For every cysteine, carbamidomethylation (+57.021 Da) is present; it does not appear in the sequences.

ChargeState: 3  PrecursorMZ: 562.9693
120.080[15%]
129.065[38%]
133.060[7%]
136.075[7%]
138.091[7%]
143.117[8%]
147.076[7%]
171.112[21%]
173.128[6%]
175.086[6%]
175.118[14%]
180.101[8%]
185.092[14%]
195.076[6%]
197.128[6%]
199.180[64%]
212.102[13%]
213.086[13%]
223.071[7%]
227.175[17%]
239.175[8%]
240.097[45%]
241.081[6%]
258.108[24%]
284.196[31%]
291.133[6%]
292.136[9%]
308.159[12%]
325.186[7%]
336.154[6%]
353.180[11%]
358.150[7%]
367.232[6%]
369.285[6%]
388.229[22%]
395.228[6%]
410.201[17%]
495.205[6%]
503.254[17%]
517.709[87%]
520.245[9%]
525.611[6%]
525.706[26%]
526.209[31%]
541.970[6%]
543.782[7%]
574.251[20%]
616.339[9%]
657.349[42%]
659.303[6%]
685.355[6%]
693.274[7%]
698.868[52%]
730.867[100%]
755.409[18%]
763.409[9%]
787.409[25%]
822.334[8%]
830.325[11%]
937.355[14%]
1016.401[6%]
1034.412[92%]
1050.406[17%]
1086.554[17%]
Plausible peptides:
#1 LLM(+15.99)ARPPEFLDVNR (secure)
Modified residues: oxidation on M3
Molecular formula: C75H123N21O21S
Calculated monoisotopic mass: 1685.8923 Da
Mass error: -3.7 ppm
Intensity explained: 37%
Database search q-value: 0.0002
Source protein: HTH bat-type domain-containing protein (NVIE_012650, A0A060HJ00)
Location: 101-114
Measured neutral mass: 1685.886 Da
Order not fixed by the main ion series: A4-R5, P6-E8, V12-N13
Identified fragments: 175.118 (y1), 388.229 (y3), 503.254 (y4), 616.339 (y5), 763.409 (y6), 1086.554 (y9), 543.782 (y9^2+), 657.349 (y11^2+), 730.867 (y12^2+), 787.409 (y13^2+), 227.175 (b2), 698.868 (y12-CH4SO^2+), 755.409 (y13-CH4SO^2+), 199.180 (a2), 120.080 (F immonium)

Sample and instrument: Sample species: Nitrososphaera viennensis EN76. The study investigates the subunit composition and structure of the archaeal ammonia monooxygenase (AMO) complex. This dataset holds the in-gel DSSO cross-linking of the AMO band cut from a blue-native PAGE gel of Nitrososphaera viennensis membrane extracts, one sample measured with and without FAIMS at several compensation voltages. Recorded for this sample: strain: EN76; material: membrane protein complex (ammonia monooxygenase band); treatment: DSSO cross-linking; medium: freshwater medium with ammonium chloride and pyruvate, continuous culture; extract: DDM membrane extract, BN-PAGE band 7. The protease used was trypsin. The instrument in this experiment was Q Exactive HF; ions were fragmented by HCD.